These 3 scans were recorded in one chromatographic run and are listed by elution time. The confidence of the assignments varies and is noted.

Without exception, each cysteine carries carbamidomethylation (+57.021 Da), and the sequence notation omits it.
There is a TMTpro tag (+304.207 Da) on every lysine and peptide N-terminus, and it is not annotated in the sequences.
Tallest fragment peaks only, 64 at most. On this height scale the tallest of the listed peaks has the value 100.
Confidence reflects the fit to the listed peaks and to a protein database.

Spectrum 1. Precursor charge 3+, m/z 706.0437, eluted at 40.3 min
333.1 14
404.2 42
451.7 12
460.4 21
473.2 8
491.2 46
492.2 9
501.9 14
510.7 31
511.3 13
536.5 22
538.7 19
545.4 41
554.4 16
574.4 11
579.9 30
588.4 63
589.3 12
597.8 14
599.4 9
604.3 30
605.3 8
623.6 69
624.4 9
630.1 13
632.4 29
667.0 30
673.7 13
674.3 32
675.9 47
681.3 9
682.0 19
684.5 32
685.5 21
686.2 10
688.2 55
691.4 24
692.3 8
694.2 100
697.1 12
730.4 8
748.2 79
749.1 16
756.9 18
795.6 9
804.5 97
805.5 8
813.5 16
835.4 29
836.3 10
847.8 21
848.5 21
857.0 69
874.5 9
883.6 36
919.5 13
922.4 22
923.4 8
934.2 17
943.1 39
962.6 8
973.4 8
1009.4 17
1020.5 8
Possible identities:
1) VTVSR(cit)ATSSSSGSLSATGR 75%
2) another sequence or form 25%
Peak labels: 804.5: b14-18^2+, 857.0: y18^2+ or b15^2+, 675.9: b11-18^2+, 491.2: y5, 404.2: b1 or y4, 943.1: b17^2+, 883.6: b16-18^2+, 510.7: b7^2+, 604.3: y6, 632.4: b10-18^2+, 835.4: y9, 691.4: y7 or b4, 922.4: y10, 460.4: b6^2+, 756.9: y16^2+ or b13^2+, 1009.4: y11, 813.5: b14^2+, 554.4: b8^2+, 597.8: b9^2+, 333.1: y3, 919.5: b6, 836.3: y9 isotope, 492.2: y5 isotope, 599.4: y13^2+, 605.3: y6 isotope, 473.2: y5-18, 730.4: y8-18, 1020.5: b7, 962.6: b18-18^2+, 923.4: y10 isotope

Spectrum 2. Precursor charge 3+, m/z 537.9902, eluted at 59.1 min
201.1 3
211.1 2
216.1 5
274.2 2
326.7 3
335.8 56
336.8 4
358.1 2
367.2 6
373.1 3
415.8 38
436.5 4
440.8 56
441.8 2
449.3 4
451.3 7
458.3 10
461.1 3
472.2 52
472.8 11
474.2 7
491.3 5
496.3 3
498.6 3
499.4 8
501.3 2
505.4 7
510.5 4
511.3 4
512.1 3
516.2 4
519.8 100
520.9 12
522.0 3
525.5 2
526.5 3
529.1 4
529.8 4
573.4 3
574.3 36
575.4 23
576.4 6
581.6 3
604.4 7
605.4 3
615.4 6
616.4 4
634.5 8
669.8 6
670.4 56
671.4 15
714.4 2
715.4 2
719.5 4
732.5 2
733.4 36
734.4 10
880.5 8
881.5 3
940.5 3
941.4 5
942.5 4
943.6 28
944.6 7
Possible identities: not identified

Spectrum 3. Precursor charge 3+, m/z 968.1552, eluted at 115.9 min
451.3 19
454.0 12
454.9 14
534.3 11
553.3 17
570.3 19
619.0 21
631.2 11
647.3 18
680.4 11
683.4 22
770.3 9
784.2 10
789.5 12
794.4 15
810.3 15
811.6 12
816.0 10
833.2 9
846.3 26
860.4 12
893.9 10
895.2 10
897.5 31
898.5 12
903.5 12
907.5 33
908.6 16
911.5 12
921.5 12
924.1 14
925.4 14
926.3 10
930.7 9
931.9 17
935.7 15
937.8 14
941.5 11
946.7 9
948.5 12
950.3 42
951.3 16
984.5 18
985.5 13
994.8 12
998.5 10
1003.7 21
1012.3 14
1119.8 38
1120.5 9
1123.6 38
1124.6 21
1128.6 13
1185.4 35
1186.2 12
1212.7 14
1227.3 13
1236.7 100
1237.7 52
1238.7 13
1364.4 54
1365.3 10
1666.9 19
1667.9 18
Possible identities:
1) FEVNISELPDEIDISSYIEQ(deam)TR 80%
2) FEVNISELPDEIDISSYIEQTR(cit) 10%
The peaks do not settle the modification site.
Source protein: Spliceosome RNA helicase DDX39B (DDX39B, Q13838)
Peak labels (best match): 1236.7: b8, 1364.4: b21^2+, 1237.7: b8 isotope, 1123.6: b7, 1119.8: b17-18^2+, 1185.4: b18^2+, 907.5: b5, 897.5: y7, 846.3: b12^2+, 1124.6: b7 isotope, 1003.7: b15^2+, 1666.9: y14, 1667.9: y14 isotope, 647.3: y5, 984.5: y8, 553.3: a2, 908.6: b5 isotope, 810.3: y6, 794.4: b4, 1212.7: y10, 1128.6: b17^2+, 985.5: y8 isotope, 898.5: y7 isotope, 903.5: b13^2+, 789.5: b11^2+, 680.4: b3, 534.3: y4, 998.5: y17^2+

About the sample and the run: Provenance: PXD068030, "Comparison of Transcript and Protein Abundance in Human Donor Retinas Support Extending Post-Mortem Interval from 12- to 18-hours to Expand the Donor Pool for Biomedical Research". Sample source (organism): Homo sapiens. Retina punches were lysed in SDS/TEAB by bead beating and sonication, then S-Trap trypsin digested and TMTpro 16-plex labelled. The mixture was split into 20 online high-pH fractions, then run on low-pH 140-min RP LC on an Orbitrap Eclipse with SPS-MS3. The sample: material: retina (macular punch inferior to fovea); mixed in multiplex: post-mortem interval 12 h and 18 h, 7 donors; fraction: high pH fraction 23% acetonitrile. Peptides were generated by digestion with trypsin. The spectra come from Orbitrap Eclipse, and fragmentation was by CID. Fragment m/z values are accurate only to about 0.5.